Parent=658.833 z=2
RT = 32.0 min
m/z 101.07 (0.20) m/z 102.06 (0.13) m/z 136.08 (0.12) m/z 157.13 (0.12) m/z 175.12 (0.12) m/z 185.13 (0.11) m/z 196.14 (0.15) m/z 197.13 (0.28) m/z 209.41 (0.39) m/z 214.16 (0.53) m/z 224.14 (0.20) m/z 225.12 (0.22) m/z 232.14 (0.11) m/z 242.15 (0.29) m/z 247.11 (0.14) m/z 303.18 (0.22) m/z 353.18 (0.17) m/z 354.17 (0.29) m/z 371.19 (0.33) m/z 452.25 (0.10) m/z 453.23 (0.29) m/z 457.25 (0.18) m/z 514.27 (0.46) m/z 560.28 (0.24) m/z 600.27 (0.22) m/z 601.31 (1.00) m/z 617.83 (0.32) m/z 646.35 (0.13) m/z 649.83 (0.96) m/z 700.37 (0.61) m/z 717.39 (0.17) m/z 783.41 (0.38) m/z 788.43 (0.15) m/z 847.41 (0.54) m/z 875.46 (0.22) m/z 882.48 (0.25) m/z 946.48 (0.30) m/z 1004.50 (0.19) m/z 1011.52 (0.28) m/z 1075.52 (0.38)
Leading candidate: QLEVM[+15.9949]VSGPGAGR
Certainty: 0.99
Modified residues: oxidation on M5
Elemental formula: C54H93N17O19S
Monoisotopic mass: 1315.6554 Da
Explained intensity: 78%
Backbone bonds with an ion: 10 of 12
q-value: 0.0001
Source protein: Small ribosomal subunit protein uS11 (rpsK, P73298)
Position in protein: 82-94
Taxon: Synechocystis sp.
Precursor neutral mass: 1315.651 Da
Ions assigned: 101.07: a1 | 102.06: E immonium | 175.12: y1 | 214.16: a2 | 224.14: b2-18 | 225.12: b2-17 | 232.14: y2 | 242.15: b2 | 247.11: VM[+15.9949] internal | 303.18: y3 | 353.18: b3-18 | 354.17: b3-17 | 371.19: b3 | 452.25: b4-18 | 453.23: b4-17 | 457.25: y5 | 514.27: y6 | 600.27: b5-17 | 601.31: y7 | 649.83: parent-18^2+ | 700.37: y8 | 783.41: y9-64 | 847.41: y9 | 882.48: y10-64 | 946.48: y10 | 1011.52: y11-64 | 1075.52: y11
Likely co-fragmented peptide: ALQESAASELAAR (2+), giving 185.13: b2 | 646.35: y6 | 717.39: y7 | 788.43: y8 | 875.46: y9 | 1004.50: y10

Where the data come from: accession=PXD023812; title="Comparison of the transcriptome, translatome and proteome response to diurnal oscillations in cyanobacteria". Sample organism: Synechocystis sp. PCC 6803 substr. GT-I. Sample details: strain: PCC 6803 substrain GT-I; material: cells; medium: BG-11; setting: turbidostat photobioreactor, artificial day-night light regime, 7% CO2. Digestion protease: trypsin. Mass spectrometer: Q Exactive HF. Fragmentation method: HCD.